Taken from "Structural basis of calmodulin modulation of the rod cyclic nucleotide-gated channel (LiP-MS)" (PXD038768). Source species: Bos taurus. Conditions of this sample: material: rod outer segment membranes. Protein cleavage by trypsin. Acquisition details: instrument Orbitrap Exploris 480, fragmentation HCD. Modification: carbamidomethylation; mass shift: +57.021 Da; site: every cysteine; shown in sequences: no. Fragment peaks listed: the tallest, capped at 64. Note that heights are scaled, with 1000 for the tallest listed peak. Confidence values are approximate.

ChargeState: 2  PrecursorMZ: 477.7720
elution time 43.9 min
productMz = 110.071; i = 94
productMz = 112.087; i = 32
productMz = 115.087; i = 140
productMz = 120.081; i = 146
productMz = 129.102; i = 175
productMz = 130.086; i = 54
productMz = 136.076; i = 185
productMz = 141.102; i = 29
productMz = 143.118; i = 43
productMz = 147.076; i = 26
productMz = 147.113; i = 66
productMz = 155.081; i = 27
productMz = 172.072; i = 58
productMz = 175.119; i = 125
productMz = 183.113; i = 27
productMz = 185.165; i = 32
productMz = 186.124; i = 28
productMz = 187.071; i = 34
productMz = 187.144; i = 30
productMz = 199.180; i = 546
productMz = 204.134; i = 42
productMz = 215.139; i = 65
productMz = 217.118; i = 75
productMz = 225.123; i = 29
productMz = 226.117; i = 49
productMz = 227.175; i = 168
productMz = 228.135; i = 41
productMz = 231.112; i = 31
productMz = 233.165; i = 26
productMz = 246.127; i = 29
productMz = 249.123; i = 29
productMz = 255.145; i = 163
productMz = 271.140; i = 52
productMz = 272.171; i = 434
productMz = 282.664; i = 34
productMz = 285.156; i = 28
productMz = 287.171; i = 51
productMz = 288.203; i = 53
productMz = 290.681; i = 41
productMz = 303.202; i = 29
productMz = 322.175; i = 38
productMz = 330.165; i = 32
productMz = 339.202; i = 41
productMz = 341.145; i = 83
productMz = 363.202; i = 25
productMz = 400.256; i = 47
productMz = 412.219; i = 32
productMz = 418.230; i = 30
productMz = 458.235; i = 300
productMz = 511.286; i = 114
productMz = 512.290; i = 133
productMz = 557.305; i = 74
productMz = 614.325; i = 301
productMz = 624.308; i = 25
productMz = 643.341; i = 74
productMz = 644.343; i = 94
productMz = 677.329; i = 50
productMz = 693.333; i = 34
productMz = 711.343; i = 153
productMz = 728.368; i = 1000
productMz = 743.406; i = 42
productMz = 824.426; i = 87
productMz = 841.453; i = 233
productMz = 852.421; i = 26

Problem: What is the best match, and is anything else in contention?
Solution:
  ILNGVGEPR	99%

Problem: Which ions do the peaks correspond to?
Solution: 175.119 y1 | 272.171 y2 | 458.235 y4 | 557.305 y5 | 614.325 y6 | 728.368 y7 | 841.453 y8 | 227.175 b2 | 255.145 y2-NH3 | 711.343 y7-NH3 | 824.426 y8-NH3 | 199.180 a2 | 172.072 internal-NG | 187.071 internal-GE | 228.135 internal-LN | 271.140 internal-NGV | 285.156 internal-LNG | 112.087 immonium R-NH3

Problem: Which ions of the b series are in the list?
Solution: b2.

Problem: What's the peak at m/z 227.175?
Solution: m/z 227.175 is identified as b2, representing the first 2 residues (IL), charge 1+.

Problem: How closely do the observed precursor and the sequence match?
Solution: 0.0 ppm, based on a calculated m/z of 477.7720.